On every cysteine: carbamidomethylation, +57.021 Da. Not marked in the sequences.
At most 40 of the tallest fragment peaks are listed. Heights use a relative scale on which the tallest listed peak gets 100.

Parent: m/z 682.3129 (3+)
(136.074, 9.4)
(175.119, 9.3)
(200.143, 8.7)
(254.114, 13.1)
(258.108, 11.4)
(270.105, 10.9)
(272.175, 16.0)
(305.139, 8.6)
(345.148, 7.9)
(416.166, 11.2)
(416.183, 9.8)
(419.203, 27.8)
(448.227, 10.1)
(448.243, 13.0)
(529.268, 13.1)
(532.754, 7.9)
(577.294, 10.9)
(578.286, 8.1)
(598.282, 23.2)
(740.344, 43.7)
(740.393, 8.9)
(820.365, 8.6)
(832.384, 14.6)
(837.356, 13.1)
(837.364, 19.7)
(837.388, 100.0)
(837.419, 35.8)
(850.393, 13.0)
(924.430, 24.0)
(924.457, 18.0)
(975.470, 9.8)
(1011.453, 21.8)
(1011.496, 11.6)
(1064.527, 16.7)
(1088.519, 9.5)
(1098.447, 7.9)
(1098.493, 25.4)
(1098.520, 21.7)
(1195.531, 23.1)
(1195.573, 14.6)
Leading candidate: ASEQIYGTPSSSPYECLR - 0.99
Modified residues: only the fixed ones; Bonds covered: 10 of 17; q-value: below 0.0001; From protein: Dynactin subunit 1 (DCTN1, Q14203); Residues: 873-890; Measured neutral mass: 2043.917 Da; Residues the ladder does not order: A1-Q4, Y6-T8, Y14-E15, C16-L17
Fragment ions:
136.074 imm. Y
175.119 y_1
258.108 internal-EQ
270.105 b_3-H2O
416.183 b_4
419.203 y_6²⁺
448.227 y_3
529.268 b_5
598.282 y_10²⁺
740.344 y_5
820.365 y_6-NH3
832.384 b_8-H2O
837.388 y_6
850.393 b_8
924.430 y_7
1011.453 y_8
1098.493 y_9
1195.531 y_10

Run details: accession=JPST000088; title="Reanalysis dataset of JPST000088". This sample is of Homo sapiens origin. Enzyme: trypsin. The mass spectrometer used for acquisition was TripleTOF 5600.